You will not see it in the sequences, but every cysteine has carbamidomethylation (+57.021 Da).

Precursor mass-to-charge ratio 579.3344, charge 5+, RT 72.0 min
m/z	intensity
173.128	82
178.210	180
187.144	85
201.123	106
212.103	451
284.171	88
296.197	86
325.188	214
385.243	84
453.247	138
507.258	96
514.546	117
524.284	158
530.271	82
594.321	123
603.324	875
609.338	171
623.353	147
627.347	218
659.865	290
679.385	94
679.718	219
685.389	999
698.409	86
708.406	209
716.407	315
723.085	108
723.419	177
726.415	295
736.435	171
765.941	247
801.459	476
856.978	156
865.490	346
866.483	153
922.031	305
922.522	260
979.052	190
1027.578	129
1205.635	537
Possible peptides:
1. VTIAQGGVLPNIQAVLLPK(gg)KTESHHK - weak
2. VTIAQGGVLPNIQAVLLPKK(gg)TESHHK - weak
The doubt is over which residue is modified.
Fragment ions (top candidate):
ion	m/z
a2	173.128
b2	201.123
int(PN)	212.103
y2	284.171
b3-H2O	296.197
int(LPN)	325.188
b4	385.243
int(PNIQ)	453.247
int(PNIQA)	524.284
y9-H2O^2+	594.321
y9^2+	603.324
b7-H2O	609.338
int(PNIQAV)	623.353
b7	627.347
y10^2+	659.865
y17^3+	685.389
b8-H2O	708.406
y11^2+	716.407
y18^3+	723.085
y18^3+ isotope	723.419
b8	726.415
y12^2+	765.941
y13^2+	801.459
y14-NH3^2+	856.978
y14^2+	865.490
y15^2+	922.031
y16^2+	979.052
y17^2+	1027.578
y9	1205.635

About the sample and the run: The origin of the sample is Homo sapiens. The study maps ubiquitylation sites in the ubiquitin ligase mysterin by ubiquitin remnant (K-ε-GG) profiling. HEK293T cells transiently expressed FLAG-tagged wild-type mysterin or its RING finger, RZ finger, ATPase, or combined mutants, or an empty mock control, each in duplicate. Sample conditions: strain: HEK293T; material: cells; genotype: mysterin RING finger and RZ finger mutant (H4014N/H4509A) overexpression; extract: K-ε-GG ubiquitin remnant peptide enrichment. Digested with trypsin. Mass spectrometer: Orbitrap Fusion Lumos. Fragmentation method: HCD.